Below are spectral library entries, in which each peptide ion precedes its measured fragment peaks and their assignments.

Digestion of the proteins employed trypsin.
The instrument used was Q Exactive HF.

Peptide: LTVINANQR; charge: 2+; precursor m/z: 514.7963
120.081 335
127.086 111
129.102 999
130.050 67
130.086 168
136.076 368
136.086 70
141.102 88
142.122 152
147.113 135
155.081 191
156.077 182
158.093 77 y1-17
159.076 61
159.113 110
167.081 66
169.097 61
169.133 109
173.092 127
173.128 375
175.119 302 y1
181.097 73
183.112 87
185.165 192
186.123 82
187.071 72
187.144 197 a2
197.106 77
197.128 417 b2-18
199.108 74
201.123 238
209.092 85
212.140 70
213.086 87
214.130 89
215.139 189 b2
218.676 81
221.104 81
226.119 106
226.155 84
227.065 77
229.117 202
235.118 68
244.131 67
244.165 90
286.149 106 y2-17
296.196 193 b3-18
302.152 91
302.832 118
329.193 67
400.191 101 y3-17
417.221 84 y3
481.219 60
488.257 151 y4
585.278 111 y5-17
602.300 667 y5
631.292 94
715.387 515 y6
721.295 64
728.341 149
758.376 60
799.383 84
814.451 362 y7
915.489 167
How sure: near certain, 99%

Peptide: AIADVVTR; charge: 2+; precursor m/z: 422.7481
120.081 376
127.087 50
129.066 69
129.102 999
130.065 87
130.086 177
136.075 253
143.118 151
147.113 160
156.076 147
157.109 48 y1-18
157.134 664 a2
159.091 138
170.060 72
173.127 71
175.119 263 y1
185.129 127 b2
186.123 107
197.128 52
201.123 157
216.895 70
216.914 85
225.098 67
226.119 75
226.156 61
229.154 58
235.117 58
253.094 68
253.125 51
255.147 57
263.139 69
264.143 114
272.171 81
275.118 49
276.170 64 y2
286.140 99 internal ADV
302.833 129
358.178 72
375.238 73 y3
474.306 333 y4
504.468 52
589.330 161 y5
660.366 528 y6
How sure: near certain, 99%